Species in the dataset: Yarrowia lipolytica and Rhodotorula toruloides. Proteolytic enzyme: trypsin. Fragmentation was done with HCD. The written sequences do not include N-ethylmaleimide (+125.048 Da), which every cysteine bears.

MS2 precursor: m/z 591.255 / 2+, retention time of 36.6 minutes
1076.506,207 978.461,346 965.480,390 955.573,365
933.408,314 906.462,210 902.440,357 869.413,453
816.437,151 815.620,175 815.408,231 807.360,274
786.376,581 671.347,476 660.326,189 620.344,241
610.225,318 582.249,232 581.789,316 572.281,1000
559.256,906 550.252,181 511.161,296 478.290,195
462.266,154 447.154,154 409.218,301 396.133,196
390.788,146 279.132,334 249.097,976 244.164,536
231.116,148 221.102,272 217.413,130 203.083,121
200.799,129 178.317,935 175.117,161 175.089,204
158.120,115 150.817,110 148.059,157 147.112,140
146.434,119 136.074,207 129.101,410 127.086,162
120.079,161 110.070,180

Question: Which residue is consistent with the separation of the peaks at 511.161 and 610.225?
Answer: The interval measures 99.064 and matches valine (V), residue mass 99.068.

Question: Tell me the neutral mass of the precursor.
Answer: Multiplying (m/z − 1.00728) by 2 gives a neutral mass of 1180.495 Da.

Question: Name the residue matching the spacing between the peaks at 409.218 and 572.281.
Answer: Here the gap is 163.063, a match for tyrosine (Y) with its residue mass of 163.063.

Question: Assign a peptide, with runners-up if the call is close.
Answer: {"(pyro)-QHM(ox)DVYFSR": 0.99}

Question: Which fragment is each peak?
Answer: 175.117: y1, 409.218: y3, 572.281: y4, 671.347: y5, 786.376: y6, 933.408: y7, 249.097: b2, 396.133: b3, 511.161: b4, 610.225: b5, 869.413: y7-CH4SO, 221.102: a2, 559.256: p-CH4SO^2, 582.249: p-H2O^2, 110.070: H immonium, 120.079: F immonium, 136.074: Y immonium

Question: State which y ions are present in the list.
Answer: y1, y3, y4, y5, y6 and y7.

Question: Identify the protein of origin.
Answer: RHTO0S14e01486g1_1 (RHTO0S_14e01486g, A0A061BBG3, Rhodotorula toruloides), residues 1401 to 1409 (shared; other genes: 3).

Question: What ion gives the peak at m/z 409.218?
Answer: The peak at m/z 409.218 belongs to y3, i.e. the last 3 residues (FSR), charge 1+.

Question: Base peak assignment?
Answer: The ion y4 gives the peak at m/z 572.281; it corresponds to the last 4 residues (YFSR), charge 1+.